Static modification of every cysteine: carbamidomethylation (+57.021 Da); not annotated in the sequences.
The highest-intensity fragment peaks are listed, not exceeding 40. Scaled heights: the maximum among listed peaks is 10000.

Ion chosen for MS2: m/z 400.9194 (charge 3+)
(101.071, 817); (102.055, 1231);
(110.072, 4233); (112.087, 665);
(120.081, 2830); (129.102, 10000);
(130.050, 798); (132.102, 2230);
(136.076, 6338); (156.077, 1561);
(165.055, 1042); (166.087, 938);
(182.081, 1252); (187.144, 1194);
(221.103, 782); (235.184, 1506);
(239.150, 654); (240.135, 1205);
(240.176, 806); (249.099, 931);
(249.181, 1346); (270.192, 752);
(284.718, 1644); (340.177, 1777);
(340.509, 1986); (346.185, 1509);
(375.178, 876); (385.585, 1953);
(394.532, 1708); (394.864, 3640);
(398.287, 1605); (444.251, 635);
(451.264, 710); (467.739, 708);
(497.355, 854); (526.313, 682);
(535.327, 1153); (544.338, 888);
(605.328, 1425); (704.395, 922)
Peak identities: y1 +L at 132.10 | y6 at 605.33 | y7 +V at 704.40 | b2 +RI at 270.19 | b3 +K at 398.29 | b4 +V at 497.36 | b4^2 at 249.18 | b10^2 at 535.33 | b4-H2O^2 at 240.18 | imm(R-NH3) at 112.09
Peptide: RIKVVNKGSSL, very high, 99%
Modified residues: none
Chemical formula: C52H97N17O15
Bonds covered: 5 of 10
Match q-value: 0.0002
From protein: C2 calcium-dependent domain-containing protein 4C (C2CD4C, Q8TF44)
Residues: 391-401
Species: Homo sapiens
Neutral mass: 1199.736 Da
Residues the ladder does not order: R1-I2, N6-S10

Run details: This one is from Homo sapiens. The protein sample was treated with chymotrypsin for digestion. Instrument and fragmentation method: Q Exactive Plus, HCD.